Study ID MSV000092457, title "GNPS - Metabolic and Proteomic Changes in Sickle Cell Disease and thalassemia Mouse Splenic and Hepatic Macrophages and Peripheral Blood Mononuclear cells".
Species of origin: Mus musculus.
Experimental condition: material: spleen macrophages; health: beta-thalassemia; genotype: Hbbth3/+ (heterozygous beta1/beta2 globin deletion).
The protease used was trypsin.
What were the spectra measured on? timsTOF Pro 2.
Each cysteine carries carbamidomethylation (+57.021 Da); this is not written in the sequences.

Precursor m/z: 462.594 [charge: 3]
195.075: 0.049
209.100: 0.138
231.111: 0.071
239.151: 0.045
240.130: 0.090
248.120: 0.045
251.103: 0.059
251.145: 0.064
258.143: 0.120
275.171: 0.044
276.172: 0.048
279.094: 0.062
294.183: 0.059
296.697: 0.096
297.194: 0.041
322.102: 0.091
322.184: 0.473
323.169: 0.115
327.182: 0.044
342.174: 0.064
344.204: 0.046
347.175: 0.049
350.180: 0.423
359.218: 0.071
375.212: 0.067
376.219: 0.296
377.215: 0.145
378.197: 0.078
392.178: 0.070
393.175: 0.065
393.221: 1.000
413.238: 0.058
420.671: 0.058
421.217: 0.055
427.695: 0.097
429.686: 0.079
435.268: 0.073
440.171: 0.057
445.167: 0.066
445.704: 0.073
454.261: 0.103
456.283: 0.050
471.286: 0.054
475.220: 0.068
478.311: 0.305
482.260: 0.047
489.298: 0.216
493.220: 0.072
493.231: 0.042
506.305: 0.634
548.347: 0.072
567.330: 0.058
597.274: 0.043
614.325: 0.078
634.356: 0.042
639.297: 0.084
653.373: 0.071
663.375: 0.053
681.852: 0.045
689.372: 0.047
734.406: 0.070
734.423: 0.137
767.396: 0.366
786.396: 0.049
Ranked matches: {"AHLALIDYLTQK": "near certain, 99%"}
PTMs: none; Formula: C64H104N16O18; Calculated mass: 1384.7715 Da; Bonds covered: 9 of 11; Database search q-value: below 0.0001; Observed mass: 1384.760 Da; Order not shown by the fragments: A1-H2, Q11-K12
Explained peaks:
| m/z | ion |
|---|---|
| 393.221 | b4 |
| 506.305 | b5 |
| 322.184 | b3 |
| 767.396 | y6 |
| 478.311 | a5 |
| 376.219 | y3 |
| 489.298 | y4 |
| 209.100 | b2 |
| 734.423 | b7 |
| 258.143 | y2-NH3 |
| 378.197 | internal YLT |
| 435.268 | internal HLAL |
| 392.178 | internal IDY |
| 375.212 | b4-H2O |
| 279.094 | internal DY |
| 251.103 | internal DY-CO |
| 413.238 | internal ALID |
| 471.286 | y4-H2O |
| 275.171 | y2 |
| 634.356 | y5-H2O |